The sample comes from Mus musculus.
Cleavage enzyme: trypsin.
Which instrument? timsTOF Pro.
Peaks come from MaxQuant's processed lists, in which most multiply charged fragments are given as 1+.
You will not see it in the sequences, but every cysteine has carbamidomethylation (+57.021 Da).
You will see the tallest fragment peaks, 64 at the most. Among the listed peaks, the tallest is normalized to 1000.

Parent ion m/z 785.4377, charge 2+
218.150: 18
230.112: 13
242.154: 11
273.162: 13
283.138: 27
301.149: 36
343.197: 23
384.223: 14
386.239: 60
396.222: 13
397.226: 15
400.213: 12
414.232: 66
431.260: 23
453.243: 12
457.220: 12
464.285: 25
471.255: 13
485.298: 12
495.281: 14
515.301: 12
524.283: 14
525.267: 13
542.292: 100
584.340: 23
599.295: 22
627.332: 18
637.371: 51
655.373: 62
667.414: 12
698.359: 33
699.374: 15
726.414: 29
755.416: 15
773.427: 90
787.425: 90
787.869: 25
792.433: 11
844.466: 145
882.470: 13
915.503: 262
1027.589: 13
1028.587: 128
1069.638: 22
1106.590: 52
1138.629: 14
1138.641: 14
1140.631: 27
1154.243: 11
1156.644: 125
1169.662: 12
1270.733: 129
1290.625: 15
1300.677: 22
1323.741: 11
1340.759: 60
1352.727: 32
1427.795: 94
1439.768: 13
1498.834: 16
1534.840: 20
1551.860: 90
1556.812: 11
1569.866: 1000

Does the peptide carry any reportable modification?
No reportable modification.

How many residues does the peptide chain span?
16 residues long.

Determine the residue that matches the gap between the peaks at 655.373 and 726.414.
The difference is 71.041, which corresponds to alanine (A), residue mass 71.037.

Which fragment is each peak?
ion	m/z
y2	218.150
y4	464.285
y7	773.427
y8	844.466
y9	915.503
y10	1028.587
y11	1156.644
y13	1340.759
y14	1427.795
y15	1498.834
b3	230.112
b4	301.149
b5	414.232
b6	542.292
b7	655.373
b8	726.414
b12	1106.590
b13²⁺	627.332
b14	1352.727
y7-H2O	755.416
y11-H2O	1138.641
y13-NH3	1323.741
b4-H2O	283.138
b5-H2O	396.222
b6-H2O	524.283
b6-NH3	525.267
b7-H2O	637.371
a5	386.239
precursor	1569.866
int(ASAL)	343.197
int(QIAA)	384.223
int(HTAF)	457.220

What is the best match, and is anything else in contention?
AASALQIAAHTAFVAK
Estimated probability: 0.99
Alternatives: none

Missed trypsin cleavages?
No, none.